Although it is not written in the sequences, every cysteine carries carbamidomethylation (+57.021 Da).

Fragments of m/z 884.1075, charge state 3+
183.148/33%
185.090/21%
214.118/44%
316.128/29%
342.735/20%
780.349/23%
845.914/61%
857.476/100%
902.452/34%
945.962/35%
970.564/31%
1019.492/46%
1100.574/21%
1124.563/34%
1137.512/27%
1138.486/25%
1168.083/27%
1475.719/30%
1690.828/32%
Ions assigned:
- 857.48: y(8)
- 970.56: y(9) +I
- 1475.72: y(14)
- 1690.83: y(17) +GSA
- 845.91: y(17)^2
- 902.45: y(18)^2 +I
- 945.96: y(19)^2 +S
- 1019.49: y(20)^2 +F
- 1124.56: y(22)^2 +PI
- 1168.08: y(23)^2 +S
- 316.13: b(2) +WE
- 185.09: int. SP
Best candidate: WESPIFSIGSASESSDIPKAGDITR
Assignment confidence: 90%
Lower-ranked matches: n/a
Mods: none | Calculated mass: 2649.2922 Da | Matched intensity: 71% | Bonds covered: 9 of 24 | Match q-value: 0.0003 | Organism: Aspergillus brasiliensis | Measured neutral mass: 2649.301 Da | Residues the ladder does not order: W1-E2, P4-I5, G9-A11, S12-D16, P18-R25

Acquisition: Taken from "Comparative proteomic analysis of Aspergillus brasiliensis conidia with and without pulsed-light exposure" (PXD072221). Species sampled: Aspergillus brasiliensis CBS 101740. Sample conditions: strain: CBS 101740; material: conidia; treatment: pulsed light; dose: 1.24 J/cm2. Digestion of the proteins employed trypsin. Spectra from Q Exactive HF.